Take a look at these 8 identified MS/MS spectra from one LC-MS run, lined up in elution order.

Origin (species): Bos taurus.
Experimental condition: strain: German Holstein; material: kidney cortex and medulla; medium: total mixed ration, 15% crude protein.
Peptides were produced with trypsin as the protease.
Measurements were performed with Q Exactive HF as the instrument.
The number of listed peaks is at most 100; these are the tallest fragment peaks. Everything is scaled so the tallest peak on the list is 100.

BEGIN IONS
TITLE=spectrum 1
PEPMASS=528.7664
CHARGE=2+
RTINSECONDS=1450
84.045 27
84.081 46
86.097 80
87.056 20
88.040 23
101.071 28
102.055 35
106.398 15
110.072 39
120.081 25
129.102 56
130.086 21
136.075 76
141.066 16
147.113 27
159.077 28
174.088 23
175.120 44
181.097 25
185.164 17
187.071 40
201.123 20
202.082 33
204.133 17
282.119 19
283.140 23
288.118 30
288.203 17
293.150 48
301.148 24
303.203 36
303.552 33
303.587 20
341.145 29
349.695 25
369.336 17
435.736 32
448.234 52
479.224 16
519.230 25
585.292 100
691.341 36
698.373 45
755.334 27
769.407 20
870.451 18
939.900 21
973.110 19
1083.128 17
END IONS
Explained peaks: 175.120: y1 | 448.234: y4 | 585.292: y5 | 293.150: y5(2+) | 698.373: y6 | 349.695: y6(2+) | 769.407: y7 | 870.451: y8 | 435.736: y8(2+) | 187.071: b2 | 288.118: b3 | 341.145: b4-H2O | 159.077: a2 | 84.045: imm(E-H2O) | 86.097: imm(L/I) | 102.055: imm(E) | 110.072: imm(H)
Peptide call: GETALHMAAR
Reliability: 99%
Calculated monoisotopic mass: 1055.5182 Da
Error: +0.0 ppm

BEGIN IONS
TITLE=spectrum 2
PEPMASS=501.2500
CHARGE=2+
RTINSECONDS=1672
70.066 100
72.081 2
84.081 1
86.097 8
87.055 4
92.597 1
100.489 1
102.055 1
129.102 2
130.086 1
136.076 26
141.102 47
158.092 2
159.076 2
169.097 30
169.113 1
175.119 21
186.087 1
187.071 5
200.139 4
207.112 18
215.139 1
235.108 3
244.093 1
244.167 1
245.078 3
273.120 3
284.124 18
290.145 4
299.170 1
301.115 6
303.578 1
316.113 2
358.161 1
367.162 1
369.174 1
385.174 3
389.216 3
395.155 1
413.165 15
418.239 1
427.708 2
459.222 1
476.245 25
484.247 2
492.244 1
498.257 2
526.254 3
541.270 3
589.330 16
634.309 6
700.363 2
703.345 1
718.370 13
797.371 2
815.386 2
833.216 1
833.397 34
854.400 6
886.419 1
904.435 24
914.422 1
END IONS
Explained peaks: 175.119: y1 | 290.145: y2 | 389.216: y3 | 476.245: y4 | 589.330: y5 | 718.370: y6 | 833.397: y7 | 904.435: y8 | 169.097: b2 | 284.124: b3 | 413.165: b4 | 526.254: b5 | 158.092: y1-NH3 | 273.120: y2-NH3 | 459.222: y4-NH3 | 700.363: y6-H2O | 815.386: y7-H2O | 886.419: y8-H2O | 395.155: b4-H2O | 141.102: a2 | 385.174: a4 | 498.257: a5 | 492.244: prec-H2O(2+) | 159.076: int. AD-CO | 187.071: int. AD | 245.078: int. DE | 316.113: int. ADE | 358.161: int. DEI | 70.066: imm(P) | 72.081: imm(V) | 86.097: imm(L/I) | 102.055: imm(E)
Peptide call: PADEISVDR
Reliability: 90%
Calculated monoisotopic mass: 1000.4825 Da
Error: +2.9 ppm

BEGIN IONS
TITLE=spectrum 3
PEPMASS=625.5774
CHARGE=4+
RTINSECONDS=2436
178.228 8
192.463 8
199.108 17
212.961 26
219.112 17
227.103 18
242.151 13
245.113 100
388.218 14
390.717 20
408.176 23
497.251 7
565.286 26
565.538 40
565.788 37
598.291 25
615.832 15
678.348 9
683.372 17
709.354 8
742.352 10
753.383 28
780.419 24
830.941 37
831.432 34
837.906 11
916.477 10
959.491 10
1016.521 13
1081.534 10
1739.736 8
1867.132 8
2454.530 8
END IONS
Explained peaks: 388.218: y4 | 683.372: y7 | 780.419: y8 | 390.717: y8(2+) | 615.832: y12(2+) | 830.941: y16(2+) | 959.491: y19(2+) | 1016.521: y20(2+) | 753.383: y22(3+) | 565.286: y22(4+) | 242.151: b3 | 565.538: y22(4+)+i | 565.788: y22(4+)+2i
Peptide call: LGAPENSGISTLEHGQKPPPTPSGK
Reliability: 90%
Calculated monoisotopic mass: 2498.2765 Da
Error: +1.6 ppm
Protein: FERM, ARHGEF and pleckstrin domain-containing protein 1 (FARP1, A0ABI0P3S2)
Organism: Bos taurus

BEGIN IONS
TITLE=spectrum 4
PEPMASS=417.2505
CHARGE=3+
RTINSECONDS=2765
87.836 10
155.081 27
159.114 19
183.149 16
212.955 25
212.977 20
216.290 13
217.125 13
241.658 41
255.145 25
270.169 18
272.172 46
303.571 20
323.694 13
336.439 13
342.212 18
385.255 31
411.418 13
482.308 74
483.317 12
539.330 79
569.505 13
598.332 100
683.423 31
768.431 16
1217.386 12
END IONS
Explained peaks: 272.172: y2 | 385.255: y3 | 482.308: y4 | 241.658: y4(2+) | 539.330: y5 | 270.169: y5(2+) | 598.332: b6 | 768.431: b8 | 255.145: y2-NH3 | 155.081: int. GP
Peptide call: LRAEAGLGPLPR
Reliability: 90%
Calculated monoisotopic mass: 1248.7303 Da
Error: -0.5 ppm
Protein: Peroxisomal membrane protein 2 (PXMP2, Q2KIY1)
Organism: Bos taurus

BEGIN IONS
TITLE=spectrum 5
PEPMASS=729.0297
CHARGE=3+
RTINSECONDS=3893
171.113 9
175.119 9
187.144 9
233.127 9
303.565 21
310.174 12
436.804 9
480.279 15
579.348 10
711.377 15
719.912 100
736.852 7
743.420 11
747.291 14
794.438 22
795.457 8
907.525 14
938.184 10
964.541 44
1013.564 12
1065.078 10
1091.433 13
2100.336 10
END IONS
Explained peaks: 310.174: y2 | 480.279: y4 | 579.348: y5 | 794.438: y7 | 907.525: y8 | 964.541: y9 | 719.912: y13(2+) | 747.291: b7 | 711.377: y13-NH3(2+) | 171.113: int. LG
Peptide call: GAYHGC[+71.0371]SPYTLGLTNVGIYK
Reliability: 90%
Calculated monoisotopic mass: 2184.0674 Da
Error: -0.0 ppm
Protein: Alanine--glyoxylate aminotransferase 2, mitochondrial (AGXT2, Q17QF0)
Organism: Bos taurus

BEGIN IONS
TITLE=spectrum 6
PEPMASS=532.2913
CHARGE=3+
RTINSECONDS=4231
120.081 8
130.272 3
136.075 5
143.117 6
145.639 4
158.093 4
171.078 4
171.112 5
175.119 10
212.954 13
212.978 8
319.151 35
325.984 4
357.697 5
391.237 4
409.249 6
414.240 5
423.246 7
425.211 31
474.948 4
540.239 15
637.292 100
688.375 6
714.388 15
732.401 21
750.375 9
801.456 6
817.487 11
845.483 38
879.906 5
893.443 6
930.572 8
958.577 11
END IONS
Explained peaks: 175.119: y1 | 425.211: y3 | 540.239: y4 | 637.292: y5 | 319.151: y5(2+) | 750.375: y6 | 732.401: b6 | 845.483: b7 | 423.246: b7(2+) | 958.577: b8 | 158.093: y1-NH3 | 714.388: b6-H2O | 357.697: b6-H2O(2+) | 414.240: b7-H2O(2+) | 817.487: a7 | 930.572: a8 | 136.075: imm(Y)
Peptide call: YRLPTTLLPDSYR
Reliability: 99%
Calculated monoisotopic mass: 1593.8515 Da
Error: +0.4 ppm
Protein: Aminopeptidase N (ANPEP, P79098)
Organism: Bos taurus

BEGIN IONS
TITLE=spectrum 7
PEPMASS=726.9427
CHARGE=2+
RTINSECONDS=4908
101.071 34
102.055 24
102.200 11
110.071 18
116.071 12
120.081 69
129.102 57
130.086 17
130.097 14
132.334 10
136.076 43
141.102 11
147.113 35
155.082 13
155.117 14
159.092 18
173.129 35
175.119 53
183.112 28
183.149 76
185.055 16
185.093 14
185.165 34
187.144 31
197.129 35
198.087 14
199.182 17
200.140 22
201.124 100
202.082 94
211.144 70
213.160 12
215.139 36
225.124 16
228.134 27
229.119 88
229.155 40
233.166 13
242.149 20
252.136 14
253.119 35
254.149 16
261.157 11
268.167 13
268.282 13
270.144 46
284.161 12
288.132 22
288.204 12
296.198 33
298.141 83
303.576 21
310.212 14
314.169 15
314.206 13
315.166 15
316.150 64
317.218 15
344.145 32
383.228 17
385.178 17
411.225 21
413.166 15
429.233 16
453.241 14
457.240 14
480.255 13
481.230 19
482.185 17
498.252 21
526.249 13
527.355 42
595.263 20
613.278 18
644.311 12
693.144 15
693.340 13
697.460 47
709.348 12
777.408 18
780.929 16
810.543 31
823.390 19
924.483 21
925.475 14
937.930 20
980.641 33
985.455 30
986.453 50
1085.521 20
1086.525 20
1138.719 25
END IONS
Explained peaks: 147.113: y1 | 317.218: y3 | 527.355: y5 | 697.460: y7 | 810.543: y8 | 980.641: y10 | 1138.719: y12 | 202.082: b2 | 315.166: b3 | 129.102: y1-H2O | 130.086: y1-NH3 | 229.155: y2-NH3 | 185.055: b2-NH3 | 298.141: b3-NH3
Peptide call: SNIGTGLLGLPLAVK
Reliability: 99%
Calculated monoisotopic mass: 1451.8712 Da
Error: -0.2 ppm
Protein: Solute carrier family 36 member 1 (SLC36A1, A0AAA9RX48)
Organism: Bos taurus

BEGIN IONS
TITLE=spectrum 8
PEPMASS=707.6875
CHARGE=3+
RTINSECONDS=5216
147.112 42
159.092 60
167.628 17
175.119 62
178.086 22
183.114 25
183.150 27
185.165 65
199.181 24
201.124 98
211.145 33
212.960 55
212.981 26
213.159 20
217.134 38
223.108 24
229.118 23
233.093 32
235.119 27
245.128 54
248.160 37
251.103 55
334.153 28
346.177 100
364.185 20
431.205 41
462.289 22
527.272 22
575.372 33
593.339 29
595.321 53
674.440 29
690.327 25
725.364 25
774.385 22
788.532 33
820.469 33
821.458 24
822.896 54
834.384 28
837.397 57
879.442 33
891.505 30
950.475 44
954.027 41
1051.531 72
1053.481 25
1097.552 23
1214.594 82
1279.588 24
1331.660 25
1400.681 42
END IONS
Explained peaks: 175.119: y1 | 527.272: y4 | 690.327: y5 | 837.397: y6 | 950.475: y7 | 1051.531: y8 | 1214.594: y9 | 1400.681: y10 | 774.385: y11(2+) | 822.896: y12(2+) | 879.442: y13(2+) | 251.103: b2 | 364.185: b3 | 233.093: b2-H2O | 346.177: b3-H2O | 223.108: a2 | 183.114: int. SL-H2O | 183.150: int. LP-CO | 201.124: int. SL | 211.145: int. LP | 217.134: int. PF-CO | 245.128: int. PF | 334.153: int. FW | 431.205: int. PFW | 159.092: imm(W)
Peptide call: YSLLPFWYTLFYQSHR
Reliability: 90%
Calculated monoisotopic mass: 2120.0520 Da
Error: -5.3 ppm
Protein: Neutral alpha-glucosidase AB (GANAB, F1N6Y1)
Organism: Bos taurus